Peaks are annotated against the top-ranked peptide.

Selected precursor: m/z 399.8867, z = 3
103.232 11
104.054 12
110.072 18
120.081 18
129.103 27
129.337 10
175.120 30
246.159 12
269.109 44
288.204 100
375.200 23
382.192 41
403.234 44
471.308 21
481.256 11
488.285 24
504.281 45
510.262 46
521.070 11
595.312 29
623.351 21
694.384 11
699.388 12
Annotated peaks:
ion	m/z
y1	175.120
y2	288.204
y3	403.234
y4	504.281
b2	269.109
b3	382.192
b4	481.256
b5	595.312
b6	694.384
y6-H2O	699.388
imm(M)	104.054
imm(H)	110.072
Likeliest peptide: MHIVNVTDLR (prob. 0.99)
PTMs: none | Elemental formula: C51H88N16O15S | Theoretical neutral mass: 1196.6336 Da | Share of listed intensity explained: 64% | Cleavages seen: 8 of 9 | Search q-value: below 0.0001 | From protein: Antitoxin (SAMN02745219_03488, A0A1M6MNP8) | Observed mass: 1196.638 Da | Order taken from the database: M1-H2

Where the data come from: Taxon: Desulfofundulus sp. TPOSR. Conditions of this sample: strain: TPOSR (DSM 110707); genome: GCF_011393055.1; material: cells; treatment: lactate (20 mM) as electron donor; time: mid-exponential phase. The proteins had been digested by trypsin. Instrument = Orbitrap Exploris 480; fragmentation = HCD.